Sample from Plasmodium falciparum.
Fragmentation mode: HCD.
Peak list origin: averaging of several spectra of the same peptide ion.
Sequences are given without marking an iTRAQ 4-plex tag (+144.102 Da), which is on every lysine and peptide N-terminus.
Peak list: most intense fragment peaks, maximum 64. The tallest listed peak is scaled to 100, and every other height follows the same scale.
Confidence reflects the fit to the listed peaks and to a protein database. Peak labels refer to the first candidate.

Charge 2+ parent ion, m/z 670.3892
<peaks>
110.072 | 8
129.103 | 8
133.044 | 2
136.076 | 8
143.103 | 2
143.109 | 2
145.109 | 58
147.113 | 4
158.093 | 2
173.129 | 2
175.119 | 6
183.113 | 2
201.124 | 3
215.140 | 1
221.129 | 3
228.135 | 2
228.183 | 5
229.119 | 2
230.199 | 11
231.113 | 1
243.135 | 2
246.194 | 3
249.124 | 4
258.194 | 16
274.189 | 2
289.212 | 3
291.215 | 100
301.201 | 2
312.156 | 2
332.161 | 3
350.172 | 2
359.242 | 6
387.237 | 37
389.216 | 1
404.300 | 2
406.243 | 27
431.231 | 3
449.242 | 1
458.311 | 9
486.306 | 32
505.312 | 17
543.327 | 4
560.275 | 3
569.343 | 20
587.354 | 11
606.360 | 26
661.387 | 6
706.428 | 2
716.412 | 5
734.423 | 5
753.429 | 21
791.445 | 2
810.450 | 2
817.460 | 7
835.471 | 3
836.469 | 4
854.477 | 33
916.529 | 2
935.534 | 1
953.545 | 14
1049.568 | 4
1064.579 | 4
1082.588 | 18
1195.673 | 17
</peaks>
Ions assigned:
291.215: y(1) +K
406.243: y(2) +D
505.312: y(3) +V
606.360: y(4) +T
753.429: y(5) +F
854.477: y(6) +T
953.545: y(7) +V
1082.588: y(8) +E
258.194: b(1) +I
387.237: b(2) +E
486.306: b(3) +V
587.354: b(4) +T
734.423: b(5) +F
835.471: b(6) +T
1049.568: b(8) +VD
274.189: y(1)-NH3
389.216: y(2)-NH3
836.469: y(6)-H2O
935.534: y(7)-H2O
1064.579: y(8)-H2O
569.343: b(4)-H2O
716.412: b(5)-H2O
817.460: b(6)-H2O
916.529: b(7)-H2O
230.199: a(1)
359.242: a(2)
458.311: a(3)
706.428: a(5)
661.387: precursor-H2O^2+
173.129: internal VT-CO
183.113: internal VT-H2O
201.124: internal VT
221.129: internal TF-CO
229.119: internal EV
231.113: internal TF-H2O
249.124: internal TF
332.161: internal TFT-H2O
350.172: internal TFT
449.242: internal VTFT
145.109: tag ion
Top candidate: IEVTFTVDK (high)
Formula: C56[13C]6H102N12[15N]2O18 | Calculated monoisotopic mass: 1338.7639 Da | Share of listed intensity explained: 85% | Bonds covered: 8 of 8 | Residues the ladder does not order: none